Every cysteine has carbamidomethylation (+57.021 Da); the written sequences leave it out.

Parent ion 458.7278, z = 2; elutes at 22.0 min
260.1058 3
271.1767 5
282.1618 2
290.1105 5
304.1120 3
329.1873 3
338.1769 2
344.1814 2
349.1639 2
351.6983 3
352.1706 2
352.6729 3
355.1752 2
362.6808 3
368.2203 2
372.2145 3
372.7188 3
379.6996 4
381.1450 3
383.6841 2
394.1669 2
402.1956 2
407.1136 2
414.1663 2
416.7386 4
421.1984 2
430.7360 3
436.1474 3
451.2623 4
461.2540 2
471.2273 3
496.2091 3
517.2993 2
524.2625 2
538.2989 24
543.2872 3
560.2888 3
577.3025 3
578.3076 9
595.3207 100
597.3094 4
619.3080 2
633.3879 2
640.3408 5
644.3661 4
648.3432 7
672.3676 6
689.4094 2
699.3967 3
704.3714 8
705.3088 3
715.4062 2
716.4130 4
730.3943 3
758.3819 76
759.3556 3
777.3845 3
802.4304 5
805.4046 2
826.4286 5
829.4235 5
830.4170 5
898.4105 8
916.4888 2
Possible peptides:
  SAYGSYLR, confident, 99%
Mods: none; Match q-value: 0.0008; Species: Caulobacter vibrioides; Neutral mass: 915.441 Da
What each peak is: {"y3": 451.2623, "y4": 538.2989, "y5": 595.3207, "y6": 758.3819, "y6 2+": 379.6996, "y7": 829.4235, "y2-NH3": 271.1767, "y5-H2O": 577.3025}

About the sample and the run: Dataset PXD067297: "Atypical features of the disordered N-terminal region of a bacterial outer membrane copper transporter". The sample was sourced from Caulobacter vibrioides NA1000. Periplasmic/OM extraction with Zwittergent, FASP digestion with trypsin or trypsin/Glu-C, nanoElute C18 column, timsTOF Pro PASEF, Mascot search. Sample conditions: strain: NA1000; medium: PYE. The digesting enzyme was trypsin. Tandem mass spectra were obtained on timsTOF Pro.